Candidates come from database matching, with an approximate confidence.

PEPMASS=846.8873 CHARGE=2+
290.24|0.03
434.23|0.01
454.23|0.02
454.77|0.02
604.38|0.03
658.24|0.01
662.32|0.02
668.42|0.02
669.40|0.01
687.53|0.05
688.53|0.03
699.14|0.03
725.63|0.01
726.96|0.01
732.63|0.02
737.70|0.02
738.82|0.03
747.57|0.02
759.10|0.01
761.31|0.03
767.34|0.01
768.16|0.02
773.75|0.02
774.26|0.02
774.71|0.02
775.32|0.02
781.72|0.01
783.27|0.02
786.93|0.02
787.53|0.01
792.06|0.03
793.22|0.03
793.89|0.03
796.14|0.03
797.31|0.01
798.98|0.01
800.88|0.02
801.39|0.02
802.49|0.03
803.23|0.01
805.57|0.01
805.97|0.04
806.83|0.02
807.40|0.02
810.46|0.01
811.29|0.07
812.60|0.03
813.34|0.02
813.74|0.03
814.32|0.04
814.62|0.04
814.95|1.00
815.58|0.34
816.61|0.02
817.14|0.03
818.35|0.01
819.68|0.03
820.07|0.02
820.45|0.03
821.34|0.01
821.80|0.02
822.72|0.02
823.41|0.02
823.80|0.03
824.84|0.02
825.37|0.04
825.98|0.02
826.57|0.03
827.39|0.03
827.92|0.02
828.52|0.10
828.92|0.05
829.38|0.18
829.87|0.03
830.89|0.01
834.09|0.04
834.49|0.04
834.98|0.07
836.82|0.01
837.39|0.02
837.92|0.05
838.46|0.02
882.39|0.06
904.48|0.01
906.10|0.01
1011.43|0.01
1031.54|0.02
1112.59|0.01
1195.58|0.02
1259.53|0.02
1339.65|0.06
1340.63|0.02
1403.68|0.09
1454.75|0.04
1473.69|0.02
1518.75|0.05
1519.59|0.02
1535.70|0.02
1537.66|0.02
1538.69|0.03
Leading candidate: (+304.21)-EM(+15.99)TEGYGSLDDR
Confidence in the match: 0.90
Chemical formula: C63[13C]7H110N16[15N]2O28S
Calculated mass: 1691.7633 Da
Explained intensity: 11%
From protein: Protein timeless homolog (TIMELESS, Q9UNS1)
Organism: Homo sapiens
Neutral mass: 1691.760 Da
What each peak is:
y2 290.24
y6 662.32
b4 811.29
y7 825.37
precursor-H2O++ 837.92
y8 882.39
b10 1403.68
b11 1518.75
b11 isotope 1519.59

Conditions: Source organism: Homo sapiens. Experimental condition: strain: Ramos; material: cells; extract: streptavidin enrichment of probe-labelled proteins (protein-directed ABPP); method: TMT multiplex, MS3, Orbitrap; multiplexed conditions: DMSO or competitors FWG-1A, FWG-1B, FWG-2A, FWG-2B (50 µM, 3 h) followed by alkyne probes FWG-3A, FWG-3B, FWG-4A, FWG-4B (10 µM, 1 h); fraction: 02. The digest was prepared with trypsin. Fragmented using CID. MS2 resolution: low (0.5 m/z tolerance).